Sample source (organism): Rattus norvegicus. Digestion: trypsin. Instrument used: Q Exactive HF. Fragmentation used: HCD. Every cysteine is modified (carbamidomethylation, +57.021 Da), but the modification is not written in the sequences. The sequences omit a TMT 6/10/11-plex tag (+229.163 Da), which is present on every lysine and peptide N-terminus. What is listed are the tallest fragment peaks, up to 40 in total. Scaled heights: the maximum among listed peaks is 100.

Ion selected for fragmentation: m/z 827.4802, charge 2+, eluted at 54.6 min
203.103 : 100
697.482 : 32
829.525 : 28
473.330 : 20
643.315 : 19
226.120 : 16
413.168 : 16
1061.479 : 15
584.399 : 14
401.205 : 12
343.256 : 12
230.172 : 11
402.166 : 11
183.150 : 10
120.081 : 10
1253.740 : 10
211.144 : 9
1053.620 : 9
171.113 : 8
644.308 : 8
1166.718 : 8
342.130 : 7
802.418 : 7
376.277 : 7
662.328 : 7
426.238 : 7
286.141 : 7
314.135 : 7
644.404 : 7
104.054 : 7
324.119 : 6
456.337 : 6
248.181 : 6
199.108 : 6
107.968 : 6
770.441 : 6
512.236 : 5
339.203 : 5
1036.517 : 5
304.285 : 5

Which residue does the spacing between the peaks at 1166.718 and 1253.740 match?
The interval measures 87.022 and matches serine (S), residue mass 87.032.

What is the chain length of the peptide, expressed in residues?
The peptide has 13 residues.

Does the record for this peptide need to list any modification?
No modifications to list.

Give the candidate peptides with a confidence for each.
ILQLMPQLSPTPS
Est. probability: 99%

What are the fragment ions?
ion	m/z
imm. M	104.05
PT-CO internal	171.11
PT internal	199.11
y_2+	203.10
PQ internal	226.12
tag ion	230.17
y_3-H2O+	286.14
PQL internal	339.20
b_1+	343.26
y_4+	401.21
PQLS internal	426.24
b_2+	456.34
b_3+	584.40
b_4+	697.48
b_7+	1053.62
b_8+	1166.72
b_9+	1253.74

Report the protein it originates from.
Transcription factor 20 (Tcf20, A0A8I5YBI4), residues 443 to 455.

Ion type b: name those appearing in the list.
b1, b2, b3, b4, b7, b8 and b9.

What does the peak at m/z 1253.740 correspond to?
The ion observed at m/z 1253.740 is b_9+. It represents the first 9 residues (ILQLMPQLS), charge 1+.

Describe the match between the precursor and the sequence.
Calc. m/z 827.4760, error +5.1 ppm.